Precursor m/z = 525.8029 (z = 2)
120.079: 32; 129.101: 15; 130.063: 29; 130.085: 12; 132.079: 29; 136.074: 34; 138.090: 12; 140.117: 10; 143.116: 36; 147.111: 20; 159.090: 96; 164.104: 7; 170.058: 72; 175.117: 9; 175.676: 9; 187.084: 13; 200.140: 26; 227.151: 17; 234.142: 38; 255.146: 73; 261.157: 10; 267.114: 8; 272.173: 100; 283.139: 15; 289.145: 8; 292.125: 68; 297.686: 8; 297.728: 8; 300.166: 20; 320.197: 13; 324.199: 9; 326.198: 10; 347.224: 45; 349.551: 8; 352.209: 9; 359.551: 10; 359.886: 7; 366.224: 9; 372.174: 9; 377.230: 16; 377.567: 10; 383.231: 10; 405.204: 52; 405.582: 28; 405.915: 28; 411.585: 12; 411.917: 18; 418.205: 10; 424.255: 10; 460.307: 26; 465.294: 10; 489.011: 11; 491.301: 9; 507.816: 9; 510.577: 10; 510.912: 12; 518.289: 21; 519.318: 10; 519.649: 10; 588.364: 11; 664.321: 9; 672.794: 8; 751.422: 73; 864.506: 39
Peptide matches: {"WLYQILSK": "99%"}
Molecular formula: C52H79N11O12 | Matched intensity: 39% | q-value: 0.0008 | Measured neutral mass: 1049.591 Da | Order not shown by the fragments: none
Fragment assignments: 129.101 -> y1-H2O, 130.085 -> y1-NH3, 136.074 -> Imm-Y, 147.111 -> y1, 159.090 -> Imm-W, 234.142 -> y2, 272.173 -> a2, 300.166 -> b2, 347.224 -> y3, 460.307 -> y4, 518.289 -> int. LYQI, 588.364 -> y5, 751.422 -> y6, 864.506 -> y7

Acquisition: For digestion, trypsin was used. Instrument used: Orbitrap Exploris 480. Fragmentation used: HCD.